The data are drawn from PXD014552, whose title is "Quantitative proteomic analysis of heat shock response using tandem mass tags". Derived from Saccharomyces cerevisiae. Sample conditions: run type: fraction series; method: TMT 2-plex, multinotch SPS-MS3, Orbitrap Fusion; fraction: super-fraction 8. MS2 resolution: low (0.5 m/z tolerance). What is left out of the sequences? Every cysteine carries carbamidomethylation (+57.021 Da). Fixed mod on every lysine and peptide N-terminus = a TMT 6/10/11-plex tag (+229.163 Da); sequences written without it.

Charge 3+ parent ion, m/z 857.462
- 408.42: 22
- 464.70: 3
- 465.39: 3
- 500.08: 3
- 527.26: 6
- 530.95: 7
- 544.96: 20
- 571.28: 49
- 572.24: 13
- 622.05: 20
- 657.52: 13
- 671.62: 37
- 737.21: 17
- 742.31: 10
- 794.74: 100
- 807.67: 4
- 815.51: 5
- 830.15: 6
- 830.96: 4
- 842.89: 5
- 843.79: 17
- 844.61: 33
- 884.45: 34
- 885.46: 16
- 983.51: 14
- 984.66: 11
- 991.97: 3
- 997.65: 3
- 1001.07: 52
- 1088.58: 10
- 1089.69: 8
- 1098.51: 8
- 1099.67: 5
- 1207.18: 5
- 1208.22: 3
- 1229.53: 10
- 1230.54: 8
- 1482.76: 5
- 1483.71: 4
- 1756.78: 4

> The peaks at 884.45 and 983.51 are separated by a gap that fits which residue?
Observed 99.06, residue mass 99.07, matched to valine (V).

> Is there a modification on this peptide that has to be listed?
No.

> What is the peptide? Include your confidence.
IKDLCPGVMDVPTDTPTPR (prob. 0.99)

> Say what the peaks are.
ion	m/z
b10++	794.74
y5+	571.28
b8++	671.62
y8+	884.45
b3++	408.42
b5++	544.96
b7++	622.05
b11++	843.79
b9++	737.21
y8+ isotope	885.46
y9+	983.51
y5+ isotope	572.24
y9+ isotope	984.66
b5+	1088.58
y14++	742.31
y11+	1229.53
y11+ isotope	1230.54
b5+ isotope	1089.69
y10+	1098.51
y14+	1482.76
b3+	815.51
y14+ isotope	1483.71
b4++	464.70

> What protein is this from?
Kelch repeat-containing protein 1 (KEL1, P38853), residues 451 to 469.

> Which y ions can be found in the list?
y5, y8, y9, y10, y11 and y14.